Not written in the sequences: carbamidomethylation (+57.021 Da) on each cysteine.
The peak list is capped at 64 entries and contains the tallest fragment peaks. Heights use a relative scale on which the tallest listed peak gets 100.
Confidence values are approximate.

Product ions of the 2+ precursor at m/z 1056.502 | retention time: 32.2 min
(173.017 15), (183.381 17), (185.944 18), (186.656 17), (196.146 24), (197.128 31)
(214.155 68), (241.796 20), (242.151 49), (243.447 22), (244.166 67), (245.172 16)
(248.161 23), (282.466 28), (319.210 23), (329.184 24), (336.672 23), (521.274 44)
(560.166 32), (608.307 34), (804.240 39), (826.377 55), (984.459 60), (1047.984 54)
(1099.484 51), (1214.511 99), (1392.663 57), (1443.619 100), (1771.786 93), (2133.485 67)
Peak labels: 214.16: a2, 242.15: b2, 248.16: y2, 329.18: GGTL internal, 826.38: y8, 984.46: y10, 1047.98: parent-17^2, 1099.48: y11, 1214.51: y12, 1443.62: y14, 1771.79: y18
Interpretation: QIVGGTLTQDDSASSETSSTK 90%
PTMs: none | Calculated mass: 2110.9866 Da | Backbone bonds with an ion: 8 of 20 | Protein: 1-(5-phosphoribosyl)-5-[(5-phosphoribosylamino)methylideneamino] imidazole-4-carboxamide isomerase (CAALFM_C405640CA, A0A1D8PMD0) | Observed mass: 2110.989 Da

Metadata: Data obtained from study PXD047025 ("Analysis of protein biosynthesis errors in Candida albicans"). Sample species: Candida albicans. Sample details: strain: T0; genotype: wild type; material: cells; medium: YPD; time: exponential phase (OD 1.0-1.5). The proteins were cleaved with trypsin. Which instrument? Q Exactive.